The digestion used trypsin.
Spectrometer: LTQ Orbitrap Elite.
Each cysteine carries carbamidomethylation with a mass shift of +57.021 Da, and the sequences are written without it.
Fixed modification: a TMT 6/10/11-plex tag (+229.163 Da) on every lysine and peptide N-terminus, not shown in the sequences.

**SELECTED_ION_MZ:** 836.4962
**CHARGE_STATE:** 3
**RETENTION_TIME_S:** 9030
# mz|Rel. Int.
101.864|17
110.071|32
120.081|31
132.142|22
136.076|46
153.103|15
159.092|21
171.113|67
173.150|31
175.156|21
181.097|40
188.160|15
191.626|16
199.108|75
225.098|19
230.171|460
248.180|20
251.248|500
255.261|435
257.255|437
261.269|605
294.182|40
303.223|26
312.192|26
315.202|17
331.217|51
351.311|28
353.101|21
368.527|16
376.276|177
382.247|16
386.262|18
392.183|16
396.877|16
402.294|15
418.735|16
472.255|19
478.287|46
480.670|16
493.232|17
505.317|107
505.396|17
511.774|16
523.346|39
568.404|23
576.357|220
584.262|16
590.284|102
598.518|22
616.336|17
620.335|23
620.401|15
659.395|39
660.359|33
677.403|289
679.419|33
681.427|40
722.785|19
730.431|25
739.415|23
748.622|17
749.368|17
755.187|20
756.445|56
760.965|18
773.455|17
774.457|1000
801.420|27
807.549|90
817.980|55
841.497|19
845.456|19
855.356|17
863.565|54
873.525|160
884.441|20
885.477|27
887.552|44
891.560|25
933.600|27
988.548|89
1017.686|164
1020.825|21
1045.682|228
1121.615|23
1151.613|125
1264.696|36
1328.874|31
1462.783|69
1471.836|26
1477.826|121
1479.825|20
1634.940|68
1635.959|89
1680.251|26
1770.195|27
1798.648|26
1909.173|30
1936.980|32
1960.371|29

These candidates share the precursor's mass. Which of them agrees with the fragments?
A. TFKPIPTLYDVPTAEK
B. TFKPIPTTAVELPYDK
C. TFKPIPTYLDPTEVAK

A

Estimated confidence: 99%
Fragment annotation:
y1 +K 376.276
y2 +E 505.317
y3 +A 576.357
y4 +T 677.403
y5 +P 774.457
y6 +V 873.525
y7 +D 988.548
y8 +Y 1151.613
y9 +L 1264.696
b1 +T 331.217
b2 +F 478.287
b5 +KPI 1045.682
b5^2 523.346
b10 1634.940
b10^2 817.980
y4-18 659.395
y5-18 756.445
a1 303.223
a3 807.549
a5 1017.686
internal IPT-18 294.182
internal IPT 312.192
internal LYD 392.183
internal TLYD 493.232
internal KPI 568.404
internal PTLYD 590.284
F immonium 120.081
Y immonium 136.076
tag ion 230.171